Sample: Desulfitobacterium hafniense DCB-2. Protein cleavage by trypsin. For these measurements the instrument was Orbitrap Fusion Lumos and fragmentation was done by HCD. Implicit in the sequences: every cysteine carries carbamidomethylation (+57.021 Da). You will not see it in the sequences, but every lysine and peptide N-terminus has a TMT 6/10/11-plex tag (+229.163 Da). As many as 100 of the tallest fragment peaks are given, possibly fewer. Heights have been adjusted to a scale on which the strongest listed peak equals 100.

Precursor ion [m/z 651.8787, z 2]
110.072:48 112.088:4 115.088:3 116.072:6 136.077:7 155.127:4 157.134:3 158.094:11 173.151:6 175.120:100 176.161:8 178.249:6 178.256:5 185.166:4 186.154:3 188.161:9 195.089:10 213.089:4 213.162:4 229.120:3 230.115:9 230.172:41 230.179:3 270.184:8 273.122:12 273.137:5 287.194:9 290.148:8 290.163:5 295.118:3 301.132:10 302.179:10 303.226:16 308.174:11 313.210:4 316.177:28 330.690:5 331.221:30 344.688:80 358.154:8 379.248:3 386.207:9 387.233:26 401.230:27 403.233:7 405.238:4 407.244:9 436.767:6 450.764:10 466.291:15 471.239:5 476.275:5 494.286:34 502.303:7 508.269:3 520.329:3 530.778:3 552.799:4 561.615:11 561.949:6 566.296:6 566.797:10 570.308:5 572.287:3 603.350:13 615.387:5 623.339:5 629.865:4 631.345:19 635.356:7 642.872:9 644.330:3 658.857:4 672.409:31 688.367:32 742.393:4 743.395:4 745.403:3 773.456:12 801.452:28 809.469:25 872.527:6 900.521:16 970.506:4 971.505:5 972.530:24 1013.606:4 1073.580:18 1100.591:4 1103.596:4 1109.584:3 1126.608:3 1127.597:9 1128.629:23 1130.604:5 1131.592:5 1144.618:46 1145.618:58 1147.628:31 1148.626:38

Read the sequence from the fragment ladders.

The precursor ion at m/z 651.8787 carries charge 2+, so its neutral mass is 1301.743 Da.

From the C-terminus, the y series, with water plus one proton (19.018) as its origin:
y1 175.120: +156.102 = R
y2 290.148: +115.028 = D
y3 403.233: +113.085 = L/I
y4 502.303: +99.070 = V
y5 615.387: +113.084 = L/I
y6 672.409: +57.022 = G
y7 809.469: +137.060 = H
y8 972.530: +163.061 = Y
What remains between the final y ion and the whole peptide (MH+)? 330.22 = T with the terminal +229.16

The b ions, taken from the N-terminus, build up from a proton (1.007):
b1 331.221: +330.214 = T with the terminal +229.16
b2 494.286: +163.065 = Y
b3 631.345: +137.059 = H
b4 688.367: +57.022 = G
b5 801.452: +113.085 = L/I
b6 900.521: +99.069 = V
b7 1013.606: +113.085 = L/I
b8 1128.629: +115.023 = D
From the final b ion to the whole peptide (MH+ minus water): 156.11 = R

Result: TYHGLVLDR, 1301.729 Da (calculated). Caveat: nothing in these steps tells L from I.

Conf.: 0.99
Peak annotations: 175.120 (y(1)), 290.148 (y(2)), 403.233 (y(3)), 502.303 (y(4)), 615.387 (y(5)), 672.409 (y(6)), 809.469 (y(7)), 405.238 (y(7)²⁺), 972.530 (y(8)), 331.221 (b(1)), 494.286 (b(2)), 631.345 (b(3)), 688.367 (b(4)), 344.688 (b(4)²⁺), 801.452 (b(5)), 401.230 (b(5)²⁺), 900.521 (b(6)), 450.764 (b(6)²⁺), 1013.606 (b(7)), 1128.629 (b(8)), 158.094 (y(1)-NH3), 273.122 (y(2)-NH3), 386.207 (y(3)-NH3), 476.275 (b(2)-H2O), 303.226 (a(1)), 466.291 (a(2)), 603.350 (a(3)), 773.456 (a(5)), 872.527 (a(6)), 642.872 (precursor-H2O²⁺), 185.166 (internal-LV-CO), 195.089 (internal-HG), 213.162 (internal-LV), 229.120 (internal-LD), 270.184 (internal-GLV), 273.137 (internal-YH-CO), 301.132 (internal-YH), 308.174 (internal-HGL), 358.154 (internal-YHG), 407.244 (internal-HGLV), 471.239 (internal-YHGL), 110.072 (imm. H), 112.088 (imm. R-NH3), 136.077 (imm. Y), 230.172 (intact tag)